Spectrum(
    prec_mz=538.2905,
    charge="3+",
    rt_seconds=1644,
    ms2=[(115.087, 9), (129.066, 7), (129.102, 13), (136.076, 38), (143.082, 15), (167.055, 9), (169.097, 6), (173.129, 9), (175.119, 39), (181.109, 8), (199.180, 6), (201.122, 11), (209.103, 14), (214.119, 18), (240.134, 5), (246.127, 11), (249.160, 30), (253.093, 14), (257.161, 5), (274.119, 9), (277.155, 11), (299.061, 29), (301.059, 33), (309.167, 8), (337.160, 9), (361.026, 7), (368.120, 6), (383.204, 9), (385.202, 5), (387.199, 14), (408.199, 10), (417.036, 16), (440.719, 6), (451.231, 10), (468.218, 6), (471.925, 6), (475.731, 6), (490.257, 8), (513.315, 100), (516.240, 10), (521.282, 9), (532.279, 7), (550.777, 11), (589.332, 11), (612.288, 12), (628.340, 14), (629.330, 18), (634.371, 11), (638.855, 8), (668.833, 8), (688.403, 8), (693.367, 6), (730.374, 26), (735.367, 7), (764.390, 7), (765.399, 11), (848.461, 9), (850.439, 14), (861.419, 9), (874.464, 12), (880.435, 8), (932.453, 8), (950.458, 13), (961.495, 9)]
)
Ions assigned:
* 175.119 = y1
* 513.315 = y5
* 257.161 = y5++
* 628.340 = y6
* 765.399 = y7
* 383.204 = y7++
* 880.435 = y8
* 440.719 = y8++
* 490.257 = y9++
* 638.855 = y12++
* 471.925 = y13+++
* 129.066 = b2
* 337.160 = b4
* 408.199 = b5
* 521.282 = b6
* 634.371 = b7
* 848.461 = b9
* 550.777 = b11++
* 961.495 = y9-H2O
* 309.167 = a4
* 240.134 = internal-PAA
* 368.120 = internal-DHD
Peptide: GAAHALLVDHDPAAVR (confidence 99%)
Mods: none
Cleavages seen: 11 of 15
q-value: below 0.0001
From protein: RNA methylase putative putative SAM-dependent methyltransferase domain (FRAAL5810, Q0RDM6)
Location: 71-86
Stretches of unproven order: G1-A2, P12-V15

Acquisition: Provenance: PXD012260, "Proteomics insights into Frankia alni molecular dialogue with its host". The sample material stems from Frankia alni ACN14a. Sample details: strain: ACN14a. Digested with trypsin. The spectra were recorded on Q Exactive.